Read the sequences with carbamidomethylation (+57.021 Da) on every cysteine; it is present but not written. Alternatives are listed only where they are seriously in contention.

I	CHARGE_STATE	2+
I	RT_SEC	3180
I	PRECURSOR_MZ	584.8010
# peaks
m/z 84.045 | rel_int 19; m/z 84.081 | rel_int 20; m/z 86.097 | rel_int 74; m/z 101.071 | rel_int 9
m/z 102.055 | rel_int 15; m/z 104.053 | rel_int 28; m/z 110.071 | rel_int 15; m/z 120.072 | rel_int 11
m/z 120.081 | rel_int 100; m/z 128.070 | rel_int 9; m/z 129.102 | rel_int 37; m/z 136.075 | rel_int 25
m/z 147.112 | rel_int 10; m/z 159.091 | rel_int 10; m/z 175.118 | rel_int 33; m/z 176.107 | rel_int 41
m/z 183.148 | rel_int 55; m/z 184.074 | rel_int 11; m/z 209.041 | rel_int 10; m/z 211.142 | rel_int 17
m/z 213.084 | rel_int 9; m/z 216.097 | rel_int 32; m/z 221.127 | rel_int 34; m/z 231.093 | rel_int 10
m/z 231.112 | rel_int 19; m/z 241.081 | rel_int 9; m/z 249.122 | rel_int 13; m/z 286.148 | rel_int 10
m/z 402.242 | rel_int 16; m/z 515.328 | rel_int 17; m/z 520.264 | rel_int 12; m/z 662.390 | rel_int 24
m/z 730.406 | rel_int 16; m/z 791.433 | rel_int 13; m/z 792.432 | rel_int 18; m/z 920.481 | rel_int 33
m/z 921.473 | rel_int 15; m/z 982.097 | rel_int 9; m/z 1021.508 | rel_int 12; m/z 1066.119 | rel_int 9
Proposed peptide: FTEEFIVQR
Estimated probability: 0.99
Other possibilities: nothing close
Chemical formula: C54H81N13O16; Calculated monoisotopic mass: 1167.5924 Da; Precursor error: -4.3 ppm; Source protein: Type III restriction protein res subunit (NITMOv2_1883, A0A0K2GBH7); Protein positions: 262-270; Residues whose order the peaks leave open: V7-Q8
Fragment assignments:
84.045	immonium E-H2O
86.097	immonium L/I
101.071	immonium Q
102.055	immonium E
120.081	immonium F
175.118	y1+
221.127	a2+
231.112	b2-H2O+
249.122	b2+
286.148	y2-NH3+
402.242	y3+
515.328	y4+
662.390	y5+
791.433	y6+
920.481	y7+
1021.508	y8+

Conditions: The sample was sourced from Nitrospira moscoviensis. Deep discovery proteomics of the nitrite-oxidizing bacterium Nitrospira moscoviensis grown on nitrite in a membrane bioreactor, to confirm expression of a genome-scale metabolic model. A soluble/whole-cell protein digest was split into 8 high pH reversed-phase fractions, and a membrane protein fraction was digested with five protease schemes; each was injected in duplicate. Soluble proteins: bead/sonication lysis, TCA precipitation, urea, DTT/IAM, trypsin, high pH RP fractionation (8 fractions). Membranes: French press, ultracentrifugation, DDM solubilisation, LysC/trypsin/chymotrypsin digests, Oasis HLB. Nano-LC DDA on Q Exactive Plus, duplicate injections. Conditions of this sample: run type: fraction series; strain: M-1; genome: NZ_CP011801.1; material: cells; medium: NOB mineral salts medium with nitrite; setting: membrane bioreactor, steady state; extract: soluble protein fraction, high pH reversed-phase fractionated; fraction: high pH fraction 5. The sample was digested using trypsin.